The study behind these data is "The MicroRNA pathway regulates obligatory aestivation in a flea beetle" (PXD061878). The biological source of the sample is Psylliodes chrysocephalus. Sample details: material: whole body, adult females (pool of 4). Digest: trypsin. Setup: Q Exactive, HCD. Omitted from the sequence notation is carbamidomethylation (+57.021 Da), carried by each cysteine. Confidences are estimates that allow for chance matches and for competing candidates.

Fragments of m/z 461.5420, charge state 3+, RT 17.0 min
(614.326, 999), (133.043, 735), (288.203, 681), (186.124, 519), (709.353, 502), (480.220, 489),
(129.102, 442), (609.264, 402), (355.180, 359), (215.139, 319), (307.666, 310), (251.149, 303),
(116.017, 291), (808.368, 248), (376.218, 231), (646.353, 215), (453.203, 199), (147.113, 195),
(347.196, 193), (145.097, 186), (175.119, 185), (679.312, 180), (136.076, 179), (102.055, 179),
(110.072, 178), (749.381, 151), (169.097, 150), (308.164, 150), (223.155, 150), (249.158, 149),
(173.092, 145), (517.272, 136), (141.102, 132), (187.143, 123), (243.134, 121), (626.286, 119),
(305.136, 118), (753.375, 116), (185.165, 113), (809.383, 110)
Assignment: HLNDECPNDLR 99%
Molecular formula: C55H87N19O21S | Monoisotopic mass: 1381.6045 Da | Precursor error: -0.2 ppm | Explained intensity: 45% | Bond coverage: 7 of 10 | Observed mass: 1381.604 Da | Order not fixed by the main ion series: H1-L2, N3-D4, N8-D9
Ion assignments:
102.055	Imm-E
110.072	Imm-H
133.043	Imm-C(cam)
175.119	y1
223.155	a2
251.149	b2
288.203	y2
305.136	b5++
307.666	y5++
480.220	b4
517.272	y4
609.264	b5
614.326	y5